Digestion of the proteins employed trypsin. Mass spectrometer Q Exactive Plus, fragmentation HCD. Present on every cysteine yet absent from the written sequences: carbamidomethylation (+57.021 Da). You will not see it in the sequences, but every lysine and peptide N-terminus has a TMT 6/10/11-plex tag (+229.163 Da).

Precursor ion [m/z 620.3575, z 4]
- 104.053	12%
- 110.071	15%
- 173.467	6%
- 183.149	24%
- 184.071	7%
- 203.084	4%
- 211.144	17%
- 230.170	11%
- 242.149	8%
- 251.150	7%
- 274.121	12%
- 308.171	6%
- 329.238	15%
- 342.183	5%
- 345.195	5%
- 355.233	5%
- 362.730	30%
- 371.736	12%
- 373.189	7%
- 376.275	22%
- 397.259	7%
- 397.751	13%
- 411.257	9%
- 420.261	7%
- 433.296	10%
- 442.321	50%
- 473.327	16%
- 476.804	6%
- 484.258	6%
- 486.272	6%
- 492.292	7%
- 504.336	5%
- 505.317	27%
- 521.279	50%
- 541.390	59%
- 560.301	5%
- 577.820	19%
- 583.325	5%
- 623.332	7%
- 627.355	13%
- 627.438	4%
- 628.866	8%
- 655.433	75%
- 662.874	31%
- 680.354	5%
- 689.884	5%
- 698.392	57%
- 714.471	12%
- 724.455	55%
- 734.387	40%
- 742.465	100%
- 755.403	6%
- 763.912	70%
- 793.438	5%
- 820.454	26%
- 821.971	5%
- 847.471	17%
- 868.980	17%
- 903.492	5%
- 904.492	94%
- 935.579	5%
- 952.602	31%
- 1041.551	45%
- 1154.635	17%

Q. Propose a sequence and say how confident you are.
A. VIVNSPLMAAVLHGINDEK (99%)

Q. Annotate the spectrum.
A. 104.053 (imm. M); 110.071 (imm. H); 183.149 (internal PL-CO); 203.084 (internal MA); 211.144 (internal PL); 230.170 (cleaved tag); 242.149 (internal AAV); 251.150 (internal LH); 274.121 (internal MAA); 308.171 (internal LHG); 329.238 (b1+); 342.183 (internal PLM); 355.233 (internal AAVL); 373.189 (internal MAAV); 376.275 (y1+); 442.321 (b2+); 484.258 (internal PLMAA); 505.317 (y2+); 521.279 (y7++); 541.390 (b3+); 577.820 (y8++); 583.325 (internal PLMAAV); 627.355 (y9++); 627.438 (a4+); 655.433 (b4+); 662.874 (y10++); 689.884 (y11-NH3++); 698.392 (y11++); 714.471 (a5+); 724.455 (b5-H2O+); 734.387 (y4+); 742.465 (b5+); 755.403 (y12-NH3++); 763.912 (y12++); 820.454 (y13++); 847.471 (y5+); 868.980 (y14++); 903.492 (y15-H2O++); 904.492 (y6+); 935.579 (b7-NH3+); 952.602 (b7+); 1041.551 (y7+); 1154.635 (y8+)

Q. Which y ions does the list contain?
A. y1, y2, y4, y5, y6, y7, y8, y9, y10, y11, y12, y13 and y14.

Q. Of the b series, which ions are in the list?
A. b1, b2, b3, b4, b5 and b7.

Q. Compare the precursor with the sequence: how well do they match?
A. From the calculated m/z, 620.3593, an error of -2.9 ppm follows.

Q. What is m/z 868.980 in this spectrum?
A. Identity of m/z 868.980: y14++ - the last 14 residues (PLMAAVLHGINDEK), charge 2+.